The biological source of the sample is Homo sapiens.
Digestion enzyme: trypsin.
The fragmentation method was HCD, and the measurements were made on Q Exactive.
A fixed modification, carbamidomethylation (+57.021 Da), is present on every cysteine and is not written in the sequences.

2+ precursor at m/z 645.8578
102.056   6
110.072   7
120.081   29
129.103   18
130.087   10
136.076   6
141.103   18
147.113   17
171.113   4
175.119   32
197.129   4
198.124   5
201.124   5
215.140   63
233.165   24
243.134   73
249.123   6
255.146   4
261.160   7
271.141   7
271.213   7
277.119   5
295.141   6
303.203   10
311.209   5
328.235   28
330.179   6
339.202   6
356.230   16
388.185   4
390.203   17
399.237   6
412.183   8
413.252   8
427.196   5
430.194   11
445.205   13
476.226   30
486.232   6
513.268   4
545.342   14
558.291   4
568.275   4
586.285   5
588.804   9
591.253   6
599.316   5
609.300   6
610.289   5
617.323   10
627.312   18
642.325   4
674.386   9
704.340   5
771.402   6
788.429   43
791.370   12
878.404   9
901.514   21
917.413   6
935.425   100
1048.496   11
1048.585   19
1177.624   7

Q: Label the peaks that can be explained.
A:
y1+ 147.113
y3+ 303.203
y4+ 545.342
y5+ 674.386
y6+ 788.429
y7+ 901.514
y8+ 1048.585
y9+ 1177.624
b2+ 243.134
b3+ 390.203
y1-H2O+ 129.103
y1-NH3+ 130.087
y6-NH3+ 771.402
b5-H2O+ 599.316
a2+ 215.140
internal-K[GG]GV 399.237
internal-NEK[GG] 486.232
immonium E 102.056
immonium F 120.081

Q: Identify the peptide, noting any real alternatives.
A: IEFINEK[GG]GVK, probability 99%

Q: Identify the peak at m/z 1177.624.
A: m/z 1177.624 is labelled y9+, which refers to the last 9 residues (EFINEKGVK), charge 1+.

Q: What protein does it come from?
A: AMMECR1-like protein (AMMECR1L, Q6DCA0), residues 219 to 228.

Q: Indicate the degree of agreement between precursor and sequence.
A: The error is +2.4 ppm, given a calculated m/z of 645.8563.